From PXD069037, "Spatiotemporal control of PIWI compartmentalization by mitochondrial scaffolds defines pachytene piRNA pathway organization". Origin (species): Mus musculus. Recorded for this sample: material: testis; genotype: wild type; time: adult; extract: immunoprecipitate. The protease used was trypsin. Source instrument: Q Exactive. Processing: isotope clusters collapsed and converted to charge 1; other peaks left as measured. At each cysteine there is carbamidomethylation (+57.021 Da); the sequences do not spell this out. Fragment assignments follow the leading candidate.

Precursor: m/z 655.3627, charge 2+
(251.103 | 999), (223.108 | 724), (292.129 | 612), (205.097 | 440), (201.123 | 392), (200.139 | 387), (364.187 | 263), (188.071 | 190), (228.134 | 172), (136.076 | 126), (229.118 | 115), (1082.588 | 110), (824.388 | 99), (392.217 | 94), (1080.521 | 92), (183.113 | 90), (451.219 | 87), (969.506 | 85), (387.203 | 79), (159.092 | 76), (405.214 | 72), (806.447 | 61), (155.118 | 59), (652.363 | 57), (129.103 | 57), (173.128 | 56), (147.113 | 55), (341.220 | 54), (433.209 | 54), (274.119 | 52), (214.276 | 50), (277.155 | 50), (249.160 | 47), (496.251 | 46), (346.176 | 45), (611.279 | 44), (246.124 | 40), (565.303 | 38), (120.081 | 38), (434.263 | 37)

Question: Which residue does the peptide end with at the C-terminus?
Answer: K (lysine).

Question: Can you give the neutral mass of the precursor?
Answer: The expression (m/z − 1.00728) × 2 evaluates to 1308.711 Da.

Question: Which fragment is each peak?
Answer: 147.113 [y1]; 434.263 [y4]; 565.303 [y5]; 806.447 [y7]; 969.506 [y8]; 1082.588 [y9]; 228.134 [b2]; 341.220 [b3]; 129.103 [y1-H2O]; 200.139 [a2]; 136.076 [immonium Y]

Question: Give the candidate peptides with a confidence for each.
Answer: NILYLQMSSLK (almost certain)

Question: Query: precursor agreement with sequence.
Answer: Against the calculated m/z of 655.3629, the error is -0.2 ppm.